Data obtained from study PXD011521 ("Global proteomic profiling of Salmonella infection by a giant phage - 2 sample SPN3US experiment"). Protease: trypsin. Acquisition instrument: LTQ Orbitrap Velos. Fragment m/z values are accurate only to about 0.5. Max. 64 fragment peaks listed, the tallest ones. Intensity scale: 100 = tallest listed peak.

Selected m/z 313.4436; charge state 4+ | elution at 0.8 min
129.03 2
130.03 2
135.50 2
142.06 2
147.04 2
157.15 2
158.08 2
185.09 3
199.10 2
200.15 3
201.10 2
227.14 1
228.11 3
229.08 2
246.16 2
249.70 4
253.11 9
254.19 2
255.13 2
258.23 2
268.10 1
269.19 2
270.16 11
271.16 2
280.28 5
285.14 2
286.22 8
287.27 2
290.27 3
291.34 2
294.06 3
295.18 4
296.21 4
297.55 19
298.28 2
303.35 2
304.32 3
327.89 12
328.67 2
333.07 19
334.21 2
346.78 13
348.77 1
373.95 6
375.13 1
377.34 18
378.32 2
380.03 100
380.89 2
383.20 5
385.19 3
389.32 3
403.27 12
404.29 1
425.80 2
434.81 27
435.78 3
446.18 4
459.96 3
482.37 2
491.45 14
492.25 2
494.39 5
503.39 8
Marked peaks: 147.04 [y1]; 333.07 [y3]; 446.18 [y4]; 377.34 [y7++]; 434.81 [y8++]; 491.45 [y9++]; 327.89 [y9+++]; 380.03 [y10+++]; 270.16 [b2]; 383.20 [b3]; 346.78 [b6++]; 403.27 [b7++]; 253.11 [b2-NH3]
Possible sequences:
- IRIDGHLISVK (secure, 99%)
Mods: none | Intensity explained: 62% | Bonds covered: 8 of 10 | Precursor neutral mass: 1249.745 Da